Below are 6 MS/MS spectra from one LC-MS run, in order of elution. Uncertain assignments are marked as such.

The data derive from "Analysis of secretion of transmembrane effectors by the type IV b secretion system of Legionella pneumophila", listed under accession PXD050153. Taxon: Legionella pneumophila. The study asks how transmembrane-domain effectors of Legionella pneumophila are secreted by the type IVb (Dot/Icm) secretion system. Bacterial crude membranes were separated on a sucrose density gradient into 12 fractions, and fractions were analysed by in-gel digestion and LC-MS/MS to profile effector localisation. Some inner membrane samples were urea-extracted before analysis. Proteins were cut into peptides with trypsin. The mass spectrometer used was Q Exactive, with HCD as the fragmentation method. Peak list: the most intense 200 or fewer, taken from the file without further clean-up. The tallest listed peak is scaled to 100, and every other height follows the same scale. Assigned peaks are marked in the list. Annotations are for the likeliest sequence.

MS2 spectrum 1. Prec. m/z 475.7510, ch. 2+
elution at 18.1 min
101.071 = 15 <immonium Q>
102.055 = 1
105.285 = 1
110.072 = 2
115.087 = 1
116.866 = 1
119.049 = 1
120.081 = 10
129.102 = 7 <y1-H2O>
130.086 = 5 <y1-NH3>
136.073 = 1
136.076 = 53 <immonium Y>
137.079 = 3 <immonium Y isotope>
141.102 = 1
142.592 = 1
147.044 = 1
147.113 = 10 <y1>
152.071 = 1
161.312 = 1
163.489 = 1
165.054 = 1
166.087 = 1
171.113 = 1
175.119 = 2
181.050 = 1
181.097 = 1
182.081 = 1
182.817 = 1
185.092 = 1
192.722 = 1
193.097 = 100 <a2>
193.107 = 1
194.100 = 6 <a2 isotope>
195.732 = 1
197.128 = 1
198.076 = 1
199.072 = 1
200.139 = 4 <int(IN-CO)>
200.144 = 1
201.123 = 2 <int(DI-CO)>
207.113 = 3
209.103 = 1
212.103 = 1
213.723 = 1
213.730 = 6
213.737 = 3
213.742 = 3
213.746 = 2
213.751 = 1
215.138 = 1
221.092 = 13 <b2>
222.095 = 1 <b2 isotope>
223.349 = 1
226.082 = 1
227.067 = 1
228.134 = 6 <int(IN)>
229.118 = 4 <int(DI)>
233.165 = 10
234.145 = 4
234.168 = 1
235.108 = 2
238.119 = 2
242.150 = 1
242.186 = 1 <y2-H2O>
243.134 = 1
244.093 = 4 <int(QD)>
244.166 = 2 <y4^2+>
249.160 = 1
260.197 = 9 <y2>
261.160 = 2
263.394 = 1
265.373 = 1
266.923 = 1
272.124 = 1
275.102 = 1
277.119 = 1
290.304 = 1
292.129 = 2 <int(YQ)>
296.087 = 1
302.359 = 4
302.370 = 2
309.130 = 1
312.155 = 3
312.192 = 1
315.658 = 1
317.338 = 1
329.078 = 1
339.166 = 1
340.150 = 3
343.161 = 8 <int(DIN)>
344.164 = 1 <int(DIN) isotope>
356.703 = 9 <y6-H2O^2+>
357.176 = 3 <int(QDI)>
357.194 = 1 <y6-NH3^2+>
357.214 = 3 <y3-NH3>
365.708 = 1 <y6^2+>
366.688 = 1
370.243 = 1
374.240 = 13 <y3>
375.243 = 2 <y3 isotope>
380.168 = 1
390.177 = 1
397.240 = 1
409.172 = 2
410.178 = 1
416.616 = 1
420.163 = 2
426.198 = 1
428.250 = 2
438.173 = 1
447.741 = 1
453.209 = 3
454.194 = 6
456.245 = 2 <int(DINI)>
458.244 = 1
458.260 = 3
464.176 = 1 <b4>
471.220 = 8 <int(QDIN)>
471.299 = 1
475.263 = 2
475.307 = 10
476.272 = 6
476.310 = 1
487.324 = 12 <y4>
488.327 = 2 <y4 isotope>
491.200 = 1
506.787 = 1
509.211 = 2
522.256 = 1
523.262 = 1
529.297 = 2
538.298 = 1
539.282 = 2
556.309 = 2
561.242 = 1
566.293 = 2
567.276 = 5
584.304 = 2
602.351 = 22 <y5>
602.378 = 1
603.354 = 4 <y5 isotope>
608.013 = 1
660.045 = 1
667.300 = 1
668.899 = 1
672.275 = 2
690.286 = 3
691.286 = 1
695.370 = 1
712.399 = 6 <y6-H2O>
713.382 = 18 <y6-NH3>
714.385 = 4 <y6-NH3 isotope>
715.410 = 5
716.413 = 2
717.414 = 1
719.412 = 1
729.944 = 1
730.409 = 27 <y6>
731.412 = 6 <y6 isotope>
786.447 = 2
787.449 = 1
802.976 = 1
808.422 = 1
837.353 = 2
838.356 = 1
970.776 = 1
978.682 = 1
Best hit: GYQDINIK
ID confidence: 99%
Modified residues: none; Theoretical neutral mass: 949.4869 Da; Peptide ends: one end was not made by the enzyme

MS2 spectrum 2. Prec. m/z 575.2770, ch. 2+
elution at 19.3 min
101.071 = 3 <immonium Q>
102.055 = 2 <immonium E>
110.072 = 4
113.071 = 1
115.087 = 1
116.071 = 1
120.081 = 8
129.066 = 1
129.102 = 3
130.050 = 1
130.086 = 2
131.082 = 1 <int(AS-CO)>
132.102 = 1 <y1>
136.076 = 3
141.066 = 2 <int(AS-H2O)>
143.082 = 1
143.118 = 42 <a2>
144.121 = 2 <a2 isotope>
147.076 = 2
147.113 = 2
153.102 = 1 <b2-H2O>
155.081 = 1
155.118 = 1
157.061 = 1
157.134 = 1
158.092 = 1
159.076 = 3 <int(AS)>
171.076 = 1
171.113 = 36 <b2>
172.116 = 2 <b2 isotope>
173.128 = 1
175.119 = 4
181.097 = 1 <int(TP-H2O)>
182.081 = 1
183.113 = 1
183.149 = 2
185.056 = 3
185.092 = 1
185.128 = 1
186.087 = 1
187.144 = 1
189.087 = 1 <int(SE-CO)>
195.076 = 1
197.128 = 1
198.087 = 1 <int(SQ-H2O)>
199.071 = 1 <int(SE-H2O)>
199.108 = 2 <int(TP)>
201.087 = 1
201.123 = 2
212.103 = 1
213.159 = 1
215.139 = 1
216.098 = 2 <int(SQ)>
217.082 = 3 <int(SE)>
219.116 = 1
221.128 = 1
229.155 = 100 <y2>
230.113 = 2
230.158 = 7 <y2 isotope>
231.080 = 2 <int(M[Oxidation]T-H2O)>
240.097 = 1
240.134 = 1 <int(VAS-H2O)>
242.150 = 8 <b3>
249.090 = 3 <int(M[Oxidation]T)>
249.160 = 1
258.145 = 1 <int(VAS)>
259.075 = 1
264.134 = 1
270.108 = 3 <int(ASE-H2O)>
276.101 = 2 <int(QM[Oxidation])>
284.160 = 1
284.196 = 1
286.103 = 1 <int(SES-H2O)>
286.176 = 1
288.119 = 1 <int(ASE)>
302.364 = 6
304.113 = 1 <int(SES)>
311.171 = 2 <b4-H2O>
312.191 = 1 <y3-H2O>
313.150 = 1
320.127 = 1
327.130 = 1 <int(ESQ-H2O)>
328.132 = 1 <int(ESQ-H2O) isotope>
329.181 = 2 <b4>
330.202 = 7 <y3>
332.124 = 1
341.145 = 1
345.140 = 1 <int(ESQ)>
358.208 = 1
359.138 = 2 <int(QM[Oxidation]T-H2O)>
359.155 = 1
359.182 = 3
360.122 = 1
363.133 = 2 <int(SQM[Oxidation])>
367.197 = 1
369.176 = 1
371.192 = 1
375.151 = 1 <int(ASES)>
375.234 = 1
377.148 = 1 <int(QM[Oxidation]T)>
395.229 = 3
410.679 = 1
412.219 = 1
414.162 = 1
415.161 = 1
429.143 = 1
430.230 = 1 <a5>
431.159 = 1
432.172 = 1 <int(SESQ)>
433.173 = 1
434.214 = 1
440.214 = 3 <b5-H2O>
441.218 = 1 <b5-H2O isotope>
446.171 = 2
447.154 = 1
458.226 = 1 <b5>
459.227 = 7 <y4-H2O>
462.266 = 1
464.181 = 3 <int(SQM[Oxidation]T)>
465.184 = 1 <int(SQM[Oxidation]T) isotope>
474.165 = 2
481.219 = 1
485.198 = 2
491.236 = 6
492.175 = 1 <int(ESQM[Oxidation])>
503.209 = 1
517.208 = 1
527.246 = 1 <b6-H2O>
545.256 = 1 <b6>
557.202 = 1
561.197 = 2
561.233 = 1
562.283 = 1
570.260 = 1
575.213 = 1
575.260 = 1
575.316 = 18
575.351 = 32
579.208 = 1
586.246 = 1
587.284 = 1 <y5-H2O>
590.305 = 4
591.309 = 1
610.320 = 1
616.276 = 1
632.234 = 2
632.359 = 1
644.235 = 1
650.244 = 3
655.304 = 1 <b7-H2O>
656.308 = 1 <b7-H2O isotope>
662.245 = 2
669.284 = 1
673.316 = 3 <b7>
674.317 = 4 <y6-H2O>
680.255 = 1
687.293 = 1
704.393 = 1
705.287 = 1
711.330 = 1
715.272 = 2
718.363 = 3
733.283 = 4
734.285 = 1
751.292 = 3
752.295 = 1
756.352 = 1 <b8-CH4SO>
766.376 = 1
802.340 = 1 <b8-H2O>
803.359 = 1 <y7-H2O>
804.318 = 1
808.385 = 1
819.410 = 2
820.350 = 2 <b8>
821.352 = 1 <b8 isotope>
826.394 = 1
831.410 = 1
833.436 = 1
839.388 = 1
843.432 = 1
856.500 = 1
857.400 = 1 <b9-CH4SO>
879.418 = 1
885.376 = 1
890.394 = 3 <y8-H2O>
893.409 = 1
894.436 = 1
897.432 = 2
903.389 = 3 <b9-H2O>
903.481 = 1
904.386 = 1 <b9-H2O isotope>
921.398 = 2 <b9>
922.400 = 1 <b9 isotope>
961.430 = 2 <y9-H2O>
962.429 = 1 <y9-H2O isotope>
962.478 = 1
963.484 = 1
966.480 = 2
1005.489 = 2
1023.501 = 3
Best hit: AVASESQM[Oxidation]TPL
ID confidence: 99%
Modified residues: oxidation on M8; Theoretical neutral mass: 1148.5383 Da; Peptide ends: one end was not made by the enzyme

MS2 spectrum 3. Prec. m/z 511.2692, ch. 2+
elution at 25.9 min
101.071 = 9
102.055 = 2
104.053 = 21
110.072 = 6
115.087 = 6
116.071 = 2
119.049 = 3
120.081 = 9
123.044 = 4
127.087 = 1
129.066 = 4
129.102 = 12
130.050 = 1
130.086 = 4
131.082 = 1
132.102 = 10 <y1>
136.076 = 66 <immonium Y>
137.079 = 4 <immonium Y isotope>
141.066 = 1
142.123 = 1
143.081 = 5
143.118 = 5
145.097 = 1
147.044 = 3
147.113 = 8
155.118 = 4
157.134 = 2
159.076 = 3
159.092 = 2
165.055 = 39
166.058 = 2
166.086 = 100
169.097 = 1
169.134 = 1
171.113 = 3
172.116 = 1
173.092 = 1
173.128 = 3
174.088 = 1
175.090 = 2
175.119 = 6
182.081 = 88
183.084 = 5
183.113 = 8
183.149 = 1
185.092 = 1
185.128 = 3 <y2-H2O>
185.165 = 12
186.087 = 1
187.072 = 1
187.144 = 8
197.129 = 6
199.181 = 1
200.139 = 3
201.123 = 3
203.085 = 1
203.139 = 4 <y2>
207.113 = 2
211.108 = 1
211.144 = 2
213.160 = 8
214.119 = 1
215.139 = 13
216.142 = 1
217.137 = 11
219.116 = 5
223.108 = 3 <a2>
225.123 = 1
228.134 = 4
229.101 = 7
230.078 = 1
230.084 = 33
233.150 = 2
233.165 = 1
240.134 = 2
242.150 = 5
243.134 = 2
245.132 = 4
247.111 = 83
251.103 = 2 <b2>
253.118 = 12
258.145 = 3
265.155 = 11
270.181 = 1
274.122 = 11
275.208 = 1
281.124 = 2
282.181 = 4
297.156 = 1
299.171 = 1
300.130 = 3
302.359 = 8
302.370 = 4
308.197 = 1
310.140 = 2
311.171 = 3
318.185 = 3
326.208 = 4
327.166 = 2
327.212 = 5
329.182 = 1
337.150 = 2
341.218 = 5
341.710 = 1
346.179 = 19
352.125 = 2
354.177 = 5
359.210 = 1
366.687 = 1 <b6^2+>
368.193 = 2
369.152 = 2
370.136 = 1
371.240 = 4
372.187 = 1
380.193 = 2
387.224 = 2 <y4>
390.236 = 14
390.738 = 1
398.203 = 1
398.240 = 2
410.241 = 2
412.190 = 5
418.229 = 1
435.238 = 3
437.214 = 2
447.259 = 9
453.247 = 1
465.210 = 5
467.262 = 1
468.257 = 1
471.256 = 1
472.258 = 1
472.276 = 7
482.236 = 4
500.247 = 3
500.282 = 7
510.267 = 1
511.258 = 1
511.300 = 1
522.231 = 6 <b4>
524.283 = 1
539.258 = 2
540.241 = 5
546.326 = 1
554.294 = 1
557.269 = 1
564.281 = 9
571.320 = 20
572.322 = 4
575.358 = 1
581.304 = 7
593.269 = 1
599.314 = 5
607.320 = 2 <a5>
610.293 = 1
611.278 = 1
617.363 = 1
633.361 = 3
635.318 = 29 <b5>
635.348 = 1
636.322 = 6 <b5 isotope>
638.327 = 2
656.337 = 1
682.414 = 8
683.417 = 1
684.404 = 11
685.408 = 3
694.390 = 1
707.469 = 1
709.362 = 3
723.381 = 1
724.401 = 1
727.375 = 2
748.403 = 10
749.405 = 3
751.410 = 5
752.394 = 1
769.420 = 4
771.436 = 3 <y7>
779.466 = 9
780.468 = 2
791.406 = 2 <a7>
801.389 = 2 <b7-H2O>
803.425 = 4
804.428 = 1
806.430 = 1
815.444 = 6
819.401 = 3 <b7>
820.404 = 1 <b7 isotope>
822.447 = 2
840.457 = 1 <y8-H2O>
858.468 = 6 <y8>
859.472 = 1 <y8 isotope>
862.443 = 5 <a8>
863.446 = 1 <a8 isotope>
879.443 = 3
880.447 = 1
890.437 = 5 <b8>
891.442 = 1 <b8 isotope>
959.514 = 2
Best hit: YSDRLPSAL
ID confidence: 80%

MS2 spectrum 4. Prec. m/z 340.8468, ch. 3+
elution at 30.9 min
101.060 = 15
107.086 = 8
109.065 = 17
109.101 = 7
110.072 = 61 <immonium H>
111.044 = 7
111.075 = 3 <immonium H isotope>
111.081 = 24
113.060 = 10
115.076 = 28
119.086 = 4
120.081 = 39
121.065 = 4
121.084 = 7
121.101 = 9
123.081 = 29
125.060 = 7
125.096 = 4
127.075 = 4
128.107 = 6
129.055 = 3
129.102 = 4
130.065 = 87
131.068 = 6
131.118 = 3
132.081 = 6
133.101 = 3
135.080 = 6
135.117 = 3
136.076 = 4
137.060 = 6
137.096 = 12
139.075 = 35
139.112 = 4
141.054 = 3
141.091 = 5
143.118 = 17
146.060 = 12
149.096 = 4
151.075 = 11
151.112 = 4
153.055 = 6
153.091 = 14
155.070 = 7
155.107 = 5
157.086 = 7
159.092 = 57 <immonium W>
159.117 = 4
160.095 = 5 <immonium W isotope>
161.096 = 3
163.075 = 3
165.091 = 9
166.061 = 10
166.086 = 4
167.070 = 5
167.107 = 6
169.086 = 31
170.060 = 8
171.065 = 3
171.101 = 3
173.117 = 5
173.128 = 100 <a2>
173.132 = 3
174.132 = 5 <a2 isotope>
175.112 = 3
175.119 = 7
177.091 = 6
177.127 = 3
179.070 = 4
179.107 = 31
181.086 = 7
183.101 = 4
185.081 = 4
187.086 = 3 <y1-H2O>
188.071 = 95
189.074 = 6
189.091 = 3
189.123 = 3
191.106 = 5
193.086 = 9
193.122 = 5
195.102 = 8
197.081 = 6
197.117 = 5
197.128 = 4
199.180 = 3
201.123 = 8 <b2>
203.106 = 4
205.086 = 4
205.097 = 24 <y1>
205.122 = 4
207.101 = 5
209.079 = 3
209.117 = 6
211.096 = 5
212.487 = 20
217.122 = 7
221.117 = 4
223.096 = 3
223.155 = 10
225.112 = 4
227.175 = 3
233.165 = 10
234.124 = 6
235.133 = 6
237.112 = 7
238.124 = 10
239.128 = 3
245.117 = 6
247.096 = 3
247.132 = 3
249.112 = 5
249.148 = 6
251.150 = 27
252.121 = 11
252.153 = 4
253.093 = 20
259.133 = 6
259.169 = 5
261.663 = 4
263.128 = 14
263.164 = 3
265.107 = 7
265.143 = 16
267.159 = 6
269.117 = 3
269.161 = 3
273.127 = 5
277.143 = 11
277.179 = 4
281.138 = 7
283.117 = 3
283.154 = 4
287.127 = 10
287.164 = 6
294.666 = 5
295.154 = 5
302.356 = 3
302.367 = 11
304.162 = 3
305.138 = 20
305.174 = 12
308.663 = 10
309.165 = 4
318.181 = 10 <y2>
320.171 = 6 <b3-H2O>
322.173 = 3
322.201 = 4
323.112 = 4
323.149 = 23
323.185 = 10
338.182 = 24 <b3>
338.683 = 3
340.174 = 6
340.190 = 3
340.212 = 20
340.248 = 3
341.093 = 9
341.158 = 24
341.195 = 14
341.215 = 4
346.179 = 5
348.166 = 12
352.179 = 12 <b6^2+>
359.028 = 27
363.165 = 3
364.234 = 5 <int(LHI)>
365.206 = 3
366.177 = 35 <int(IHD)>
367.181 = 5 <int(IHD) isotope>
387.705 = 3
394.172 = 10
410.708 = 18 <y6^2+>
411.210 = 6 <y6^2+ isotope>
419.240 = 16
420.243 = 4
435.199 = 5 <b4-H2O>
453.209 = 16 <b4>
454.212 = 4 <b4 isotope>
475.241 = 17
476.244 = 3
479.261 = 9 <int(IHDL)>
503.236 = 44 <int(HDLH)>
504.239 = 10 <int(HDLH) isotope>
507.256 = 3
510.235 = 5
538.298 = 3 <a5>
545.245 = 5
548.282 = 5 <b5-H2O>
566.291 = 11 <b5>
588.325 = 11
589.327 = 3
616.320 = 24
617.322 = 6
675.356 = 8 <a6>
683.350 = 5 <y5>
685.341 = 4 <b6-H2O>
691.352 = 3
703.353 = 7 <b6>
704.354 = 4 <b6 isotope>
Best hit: SIHDLHIW
ID confidence: 80%

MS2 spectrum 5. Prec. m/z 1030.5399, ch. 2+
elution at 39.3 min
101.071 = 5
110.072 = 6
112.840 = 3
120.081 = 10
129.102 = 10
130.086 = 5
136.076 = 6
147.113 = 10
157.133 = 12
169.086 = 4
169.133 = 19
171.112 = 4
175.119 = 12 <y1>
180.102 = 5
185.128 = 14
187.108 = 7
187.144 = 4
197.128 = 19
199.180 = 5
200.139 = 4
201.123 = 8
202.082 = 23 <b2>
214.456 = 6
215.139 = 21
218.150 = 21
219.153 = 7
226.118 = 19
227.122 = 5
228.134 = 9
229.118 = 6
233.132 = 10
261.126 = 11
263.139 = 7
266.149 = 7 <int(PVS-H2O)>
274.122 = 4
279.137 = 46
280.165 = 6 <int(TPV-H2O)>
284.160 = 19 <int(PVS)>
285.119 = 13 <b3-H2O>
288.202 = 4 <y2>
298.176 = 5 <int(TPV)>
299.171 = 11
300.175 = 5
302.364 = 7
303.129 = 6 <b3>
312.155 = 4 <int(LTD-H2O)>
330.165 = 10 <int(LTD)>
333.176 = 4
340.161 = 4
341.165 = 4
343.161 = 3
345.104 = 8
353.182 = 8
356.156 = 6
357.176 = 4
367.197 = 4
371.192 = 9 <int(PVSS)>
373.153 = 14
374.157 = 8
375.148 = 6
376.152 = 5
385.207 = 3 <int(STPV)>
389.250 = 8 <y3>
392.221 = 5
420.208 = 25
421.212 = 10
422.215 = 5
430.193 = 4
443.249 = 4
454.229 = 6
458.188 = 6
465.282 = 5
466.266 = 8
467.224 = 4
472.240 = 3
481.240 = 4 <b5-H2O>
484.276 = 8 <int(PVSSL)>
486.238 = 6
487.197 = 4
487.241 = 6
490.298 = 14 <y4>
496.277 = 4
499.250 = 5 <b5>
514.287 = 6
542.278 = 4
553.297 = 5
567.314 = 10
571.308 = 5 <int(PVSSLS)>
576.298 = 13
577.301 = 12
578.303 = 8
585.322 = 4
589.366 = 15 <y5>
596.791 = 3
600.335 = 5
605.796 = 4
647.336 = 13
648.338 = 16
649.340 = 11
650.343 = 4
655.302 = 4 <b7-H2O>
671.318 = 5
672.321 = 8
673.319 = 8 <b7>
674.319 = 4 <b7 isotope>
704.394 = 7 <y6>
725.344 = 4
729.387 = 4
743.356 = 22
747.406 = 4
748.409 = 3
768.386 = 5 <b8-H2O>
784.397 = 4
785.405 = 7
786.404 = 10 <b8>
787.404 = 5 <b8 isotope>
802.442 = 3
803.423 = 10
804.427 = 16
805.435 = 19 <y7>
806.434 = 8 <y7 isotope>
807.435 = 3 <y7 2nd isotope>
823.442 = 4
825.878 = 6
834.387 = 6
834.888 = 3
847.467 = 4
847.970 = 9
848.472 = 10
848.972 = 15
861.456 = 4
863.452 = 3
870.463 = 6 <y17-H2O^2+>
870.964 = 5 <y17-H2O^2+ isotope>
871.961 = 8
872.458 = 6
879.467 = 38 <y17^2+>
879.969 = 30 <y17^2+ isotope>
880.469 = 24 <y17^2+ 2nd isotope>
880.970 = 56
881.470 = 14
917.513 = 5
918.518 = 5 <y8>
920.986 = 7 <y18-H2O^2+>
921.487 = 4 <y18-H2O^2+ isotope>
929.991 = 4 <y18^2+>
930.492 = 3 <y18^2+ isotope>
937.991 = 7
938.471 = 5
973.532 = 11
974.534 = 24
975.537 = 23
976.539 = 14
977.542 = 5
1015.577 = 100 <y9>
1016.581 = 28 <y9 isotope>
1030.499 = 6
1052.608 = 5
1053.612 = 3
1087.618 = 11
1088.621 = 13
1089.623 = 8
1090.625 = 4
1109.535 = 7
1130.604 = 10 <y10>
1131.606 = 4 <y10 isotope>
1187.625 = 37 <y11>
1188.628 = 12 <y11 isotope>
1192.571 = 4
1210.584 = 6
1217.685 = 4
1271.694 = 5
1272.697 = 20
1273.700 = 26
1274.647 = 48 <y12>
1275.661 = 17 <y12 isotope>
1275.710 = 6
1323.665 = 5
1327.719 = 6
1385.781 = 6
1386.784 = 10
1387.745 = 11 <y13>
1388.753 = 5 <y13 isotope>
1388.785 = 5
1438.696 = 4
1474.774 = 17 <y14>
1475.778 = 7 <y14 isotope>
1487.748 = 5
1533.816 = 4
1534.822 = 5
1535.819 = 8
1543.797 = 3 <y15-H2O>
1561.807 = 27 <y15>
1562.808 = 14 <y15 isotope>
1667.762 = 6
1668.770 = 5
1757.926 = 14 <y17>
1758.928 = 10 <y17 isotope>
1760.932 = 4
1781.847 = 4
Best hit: NSTPVSSLSGDPLTDVTTLR
ID confidence: 90%
Modified residues: none; Theoretical neutral mass: 2059.0433 Da; Peptide ends: one end was not made by the enzyme

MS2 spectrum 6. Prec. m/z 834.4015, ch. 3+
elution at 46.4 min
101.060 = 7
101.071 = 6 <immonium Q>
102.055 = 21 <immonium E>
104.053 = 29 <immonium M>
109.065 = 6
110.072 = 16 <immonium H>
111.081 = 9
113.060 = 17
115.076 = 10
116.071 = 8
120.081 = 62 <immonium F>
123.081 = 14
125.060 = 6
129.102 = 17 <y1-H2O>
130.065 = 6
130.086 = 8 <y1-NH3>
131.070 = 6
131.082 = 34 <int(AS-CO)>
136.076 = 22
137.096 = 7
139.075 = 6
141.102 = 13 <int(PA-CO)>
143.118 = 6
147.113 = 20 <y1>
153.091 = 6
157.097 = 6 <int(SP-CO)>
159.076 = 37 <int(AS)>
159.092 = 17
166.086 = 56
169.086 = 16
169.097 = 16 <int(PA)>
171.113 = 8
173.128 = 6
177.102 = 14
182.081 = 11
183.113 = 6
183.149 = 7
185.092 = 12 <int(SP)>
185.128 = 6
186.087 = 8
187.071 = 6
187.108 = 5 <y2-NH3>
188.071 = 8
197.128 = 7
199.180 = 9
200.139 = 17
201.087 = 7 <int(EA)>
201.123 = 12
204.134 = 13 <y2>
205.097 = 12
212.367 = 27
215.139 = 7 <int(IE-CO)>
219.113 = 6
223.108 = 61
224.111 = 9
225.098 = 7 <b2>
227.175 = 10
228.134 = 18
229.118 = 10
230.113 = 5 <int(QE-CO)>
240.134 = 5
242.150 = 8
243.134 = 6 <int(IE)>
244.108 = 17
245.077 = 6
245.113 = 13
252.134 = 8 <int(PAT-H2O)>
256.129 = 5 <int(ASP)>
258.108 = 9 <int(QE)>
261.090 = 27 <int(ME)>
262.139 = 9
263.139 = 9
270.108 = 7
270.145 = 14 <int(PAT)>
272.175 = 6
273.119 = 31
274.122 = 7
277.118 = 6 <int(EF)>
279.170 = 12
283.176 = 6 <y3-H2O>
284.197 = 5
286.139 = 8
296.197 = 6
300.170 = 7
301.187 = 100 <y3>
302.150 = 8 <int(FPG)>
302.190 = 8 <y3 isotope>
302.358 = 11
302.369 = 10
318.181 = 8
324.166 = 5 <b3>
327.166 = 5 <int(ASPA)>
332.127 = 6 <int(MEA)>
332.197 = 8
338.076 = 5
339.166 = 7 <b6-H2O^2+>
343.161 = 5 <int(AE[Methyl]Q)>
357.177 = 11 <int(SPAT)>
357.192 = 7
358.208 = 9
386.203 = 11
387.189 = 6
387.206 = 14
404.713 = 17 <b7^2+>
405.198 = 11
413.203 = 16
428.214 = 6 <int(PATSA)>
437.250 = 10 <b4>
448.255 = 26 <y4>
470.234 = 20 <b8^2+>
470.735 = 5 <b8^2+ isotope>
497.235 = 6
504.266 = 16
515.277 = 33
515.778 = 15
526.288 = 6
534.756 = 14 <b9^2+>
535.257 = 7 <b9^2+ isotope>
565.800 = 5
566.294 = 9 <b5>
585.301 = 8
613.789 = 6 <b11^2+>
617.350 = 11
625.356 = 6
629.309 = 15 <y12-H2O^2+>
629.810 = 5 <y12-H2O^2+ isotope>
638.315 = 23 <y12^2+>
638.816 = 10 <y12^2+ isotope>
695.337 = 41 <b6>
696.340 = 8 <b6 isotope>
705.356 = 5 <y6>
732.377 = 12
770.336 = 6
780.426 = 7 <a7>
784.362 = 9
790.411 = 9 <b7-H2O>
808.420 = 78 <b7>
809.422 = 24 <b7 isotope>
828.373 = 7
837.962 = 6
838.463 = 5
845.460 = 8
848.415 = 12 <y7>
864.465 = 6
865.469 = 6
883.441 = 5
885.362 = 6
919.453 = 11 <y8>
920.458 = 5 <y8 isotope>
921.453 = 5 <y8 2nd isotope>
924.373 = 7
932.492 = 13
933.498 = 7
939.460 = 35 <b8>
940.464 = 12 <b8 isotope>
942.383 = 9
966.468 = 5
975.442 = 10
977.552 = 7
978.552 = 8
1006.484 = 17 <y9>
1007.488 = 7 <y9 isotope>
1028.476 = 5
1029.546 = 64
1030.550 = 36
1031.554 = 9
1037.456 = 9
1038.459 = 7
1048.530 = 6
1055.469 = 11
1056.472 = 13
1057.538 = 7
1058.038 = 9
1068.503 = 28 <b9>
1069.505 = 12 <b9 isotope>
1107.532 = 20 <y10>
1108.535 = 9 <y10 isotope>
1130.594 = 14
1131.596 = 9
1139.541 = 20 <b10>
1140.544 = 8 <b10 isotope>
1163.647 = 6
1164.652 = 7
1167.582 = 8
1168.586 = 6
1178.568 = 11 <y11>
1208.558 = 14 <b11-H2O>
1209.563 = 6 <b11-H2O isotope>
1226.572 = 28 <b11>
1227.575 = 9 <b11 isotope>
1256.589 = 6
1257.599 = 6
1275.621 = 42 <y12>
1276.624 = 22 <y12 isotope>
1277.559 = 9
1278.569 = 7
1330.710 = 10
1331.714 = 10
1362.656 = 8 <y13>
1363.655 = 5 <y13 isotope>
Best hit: HSVIEEIMEASPATSAE[Methyl]QEFPGK
ID confidence: 45%
Also possible: HSVIEEIMEASPATSAEQE[Methyl]FPGK (confidence 45%)
Protein: Glycerol-3-phosphate acyltransferase (plsY, Q5ZT09); Organism: Legionella pneumophila